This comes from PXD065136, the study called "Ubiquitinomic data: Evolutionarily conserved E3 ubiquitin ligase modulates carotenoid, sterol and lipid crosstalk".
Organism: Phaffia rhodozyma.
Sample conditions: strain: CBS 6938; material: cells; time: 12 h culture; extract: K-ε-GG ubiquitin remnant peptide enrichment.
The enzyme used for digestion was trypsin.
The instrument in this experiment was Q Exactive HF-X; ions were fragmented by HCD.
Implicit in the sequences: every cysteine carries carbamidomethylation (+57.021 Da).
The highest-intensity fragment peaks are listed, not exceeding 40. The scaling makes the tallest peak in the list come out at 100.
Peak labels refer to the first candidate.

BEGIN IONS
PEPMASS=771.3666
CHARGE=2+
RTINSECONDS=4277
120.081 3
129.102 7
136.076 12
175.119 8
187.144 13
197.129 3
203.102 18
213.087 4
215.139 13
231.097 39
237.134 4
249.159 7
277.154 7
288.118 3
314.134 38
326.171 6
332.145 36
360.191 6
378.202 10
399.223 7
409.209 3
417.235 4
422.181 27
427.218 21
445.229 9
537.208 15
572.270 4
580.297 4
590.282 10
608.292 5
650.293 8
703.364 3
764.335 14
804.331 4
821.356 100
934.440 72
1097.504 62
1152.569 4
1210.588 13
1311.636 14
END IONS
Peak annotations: y(1) +R at 175.119; y(3) +SC at 422.181; y(4) +D at 537.208; y(5) +I at 650.293; y(6) +N at 764.335; y(7) +G at 821.356; y(8) +L at 934.440; y(9) +Y at 1097.504; y(10) +L at 1210.588; y(11) +T at 1311.636; b(2) +TE at 231.097; b(3) +T at 332.145; b(4) +L at 445.229; b(5) +Y at 608.292; y(7)-17 at 804.331; b(2)-18 at 213.087; b(3)-18 at 314.134; b(4)-18 at 427.218; b(5)-18 at 590.282; b(6)-18 at 703.364; a(2) at 203.102; a(4) at 417.235; a(5) at 580.297; int. TL-28 at 187.144; int. TL-18 at 197.129; int. TL at 215.139; int. LY-28 at 249.159; int. LY at 277.154; int. TLY-18 at 360.191; int. TLY at 378.202; Imm-Y at 136.076
Putative peptide: TETLYLGNIDSCR (high, 99%)
Elemental formula: C64H104N18O24S; Calculated monoisotopic mass: 1540.7192 Da; Error: -0.3 ppm; Matched intensity: 93%; Backbone bonds with an ion: 10 of 12; From protein: GDP-mannose 4,6-dehydratase (A0A0F7SJ31); Protein positions: 239-251; Order not fixed by the main ion series: T1-E2, S11-C12